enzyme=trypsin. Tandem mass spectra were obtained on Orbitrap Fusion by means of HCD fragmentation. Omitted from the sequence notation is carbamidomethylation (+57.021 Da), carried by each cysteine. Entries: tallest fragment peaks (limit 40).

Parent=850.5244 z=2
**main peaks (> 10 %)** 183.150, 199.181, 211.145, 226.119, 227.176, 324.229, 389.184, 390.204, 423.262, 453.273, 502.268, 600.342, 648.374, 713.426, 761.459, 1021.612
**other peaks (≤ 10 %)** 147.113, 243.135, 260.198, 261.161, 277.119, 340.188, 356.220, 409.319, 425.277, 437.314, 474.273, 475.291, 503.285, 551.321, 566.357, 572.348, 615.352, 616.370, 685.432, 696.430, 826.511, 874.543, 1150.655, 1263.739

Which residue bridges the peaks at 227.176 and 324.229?
The gap amounts to 97.053; the matching residue is proline (P) at residue mass 97.053.

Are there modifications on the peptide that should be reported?
No, none.

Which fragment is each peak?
[(147.113, "y1 +K"), (260.198, "y2 +I"), (423.262, "y3 +Y"), (551.321, "y4 +Q"), (648.374, "y5 +P"), (761.459, "y6 +I"), (874.543, "y7 +L"), (1021.612, "y8 +F"), (1150.655, "y9 +E"), (1263.739, "y10 +L"), (227.176, "b2 +LL"), (324.229, "b3 +P"), (437.314, "b4 +L"), (826.511, "b7 +LEF"), (199.181, "a2"), (409.319, "a4"), (183.150, "internal LP-28"), (211.145, "internal LP"), (226.119, "internal PQ"), (243.135, "internal LE"), (261.161, "internal FL"), (277.119, "internal EF"), (356.220, "internal LLE"), (389.184, "internal PQY"), (390.204, "internal LEF"), (453.273, "internal PLLE"), (502.268, "internal IPQY"), (503.285, "internal LLEF"), (600.342, "internal PLLEF"), (713.426, "internal PLLEFL")]

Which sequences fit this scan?
LLPLLEFLIPQYIK (confident, 99%)

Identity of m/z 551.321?
m/z 551.321, ion y4, the last 4 residues (QYIK), charge 1+.

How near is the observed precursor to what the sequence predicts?
Calculated m/z: 850.5235; error: +1.1 ppm.